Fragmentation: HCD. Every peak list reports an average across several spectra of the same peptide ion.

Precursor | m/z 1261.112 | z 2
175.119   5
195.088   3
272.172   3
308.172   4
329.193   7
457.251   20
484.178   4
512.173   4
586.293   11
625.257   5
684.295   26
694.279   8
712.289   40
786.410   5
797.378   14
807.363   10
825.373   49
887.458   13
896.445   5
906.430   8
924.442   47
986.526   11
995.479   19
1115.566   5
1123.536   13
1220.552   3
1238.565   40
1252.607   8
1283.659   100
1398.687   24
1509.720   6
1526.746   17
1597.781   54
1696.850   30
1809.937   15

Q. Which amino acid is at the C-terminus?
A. Arginine, symbol R.

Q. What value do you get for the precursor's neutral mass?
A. 2520.209 Da, where the mass equals 2 times (m/z − 1.00728).

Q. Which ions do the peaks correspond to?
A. 175.12 is y1+; 272.17 is y2+; 329.19 is y3+; 457.25 is y5+; 586.29 is y6+; 786.41 is y8+; 887.46 is y9+; 986.53 is y10+; 1115.57 is y11+; 1283.66 is y13+; 1398.69 is y14+; 1526.75 is y15+; 1597.78 is y16+; 1696.85 is y17+; 1809.94 is y18+; 712.29 is b7+; 825.37 is b8+; 924.44 is b9+; 995.48 is b10+; 1123.54 is b11+; 1238.57 is b12+; 1509.72 is y15-NH3+; 694.28 is b7-H2O+; 807.36 is b8-H2O+; 906.43 is b9-H2O+; 1220.55 is b12-H2O+; 684.30 is a7+; 797.38 is a8+; 896.45 is a9+; 1252.61 is parent-NH3++; 195.09 is internal GH; 308.17 is internal GHL

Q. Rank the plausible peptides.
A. TVSDDGHLVAQDPAEVTTVEGAGPR
Match confidence: firm, 99%

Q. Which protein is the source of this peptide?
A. 6-phosphogluconolactonase (pgl, P52697), residues 155 to 179.

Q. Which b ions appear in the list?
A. b7, b8, b9, b10, b11 and b12.